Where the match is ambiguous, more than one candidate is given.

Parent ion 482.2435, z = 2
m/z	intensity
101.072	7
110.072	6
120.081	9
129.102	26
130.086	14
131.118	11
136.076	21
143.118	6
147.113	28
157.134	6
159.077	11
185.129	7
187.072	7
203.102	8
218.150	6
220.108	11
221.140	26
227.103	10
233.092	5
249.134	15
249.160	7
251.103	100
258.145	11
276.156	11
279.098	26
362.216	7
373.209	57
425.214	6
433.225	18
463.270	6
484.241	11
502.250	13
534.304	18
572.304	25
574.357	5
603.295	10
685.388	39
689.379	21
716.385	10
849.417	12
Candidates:
1) DYLAQPEK (high)
Modifications: none | Calculated mass: 962.4709 Da | Mass error: +1.6 ppm | Matched intensity: 61% | Backbone bonds with an ion: 5 of 7 | From protein: NAD-capped RNA hydrolase NUDT12 (NUDT12, Q9BQG2) | Location: 186-193 | Taxon: Homo sapiens | Neutral mass: 962.472 Da | Residues the ladder does not order: D1-Y2, A4-Q5
Fragment matches: a2 (251.103), y3 (373.209), y6 (685.388), y1 (147.113), b2 (279.098), y1-H2O (129.102), y5 (572.304), immonium Y (136.076), y1-NH3 (130.086), y4-NH3 (484.241), y2-H2O (258.145), y2 (276.156), int PE (227.103), int LA (185.129), immonium Q (101.072), int LA-CO (157.134)

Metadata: The specimen is from Homo sapiens. The sample: material: colorectal tissue, microdissected cells (FFPE); clinical group: cancer. Digested with trypsin. Which fragmentation method? HCD.